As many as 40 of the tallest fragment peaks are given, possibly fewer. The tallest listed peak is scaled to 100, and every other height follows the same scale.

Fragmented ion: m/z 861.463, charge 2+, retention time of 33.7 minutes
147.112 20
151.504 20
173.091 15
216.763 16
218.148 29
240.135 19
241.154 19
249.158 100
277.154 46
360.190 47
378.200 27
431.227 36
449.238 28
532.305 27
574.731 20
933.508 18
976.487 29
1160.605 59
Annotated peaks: y1+ = 147.11; int TA = 173.09; a2+ = 249.16; b2+ = 277.15; b3-H2O+ = 360.19; b3+ = 378.20; b4-H2O+ = 431.23; b4+ = 449.24; y4+ = 532.31; y8+ = 976.49; y10+ = 1160.61
Suggested sequence: YITAIAIDITDQKEK
How sure: high
Not ruled out: n/a
Modifications: none
Calculated monoisotopic mass: 1720.9247 Da
Matched intensity: 76%
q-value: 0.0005
Protein: histidine kinase (Fjoh_3789, A5FDB3)
Residues: 279-293
Taxon: Flavobacterium johnsoniae
Measured neutral mass: 1720.911 Da

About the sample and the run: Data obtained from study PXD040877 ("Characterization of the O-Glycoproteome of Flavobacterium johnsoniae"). The sample derives from Flavobacterium johnsoniae UW101. Sample details: strain: UW101; material: soluble fraction; extract: SDS-PAGE gel bands, trypsin digest. Digestion was done with trypsin. Run on Orbitrap Fusion Lumos.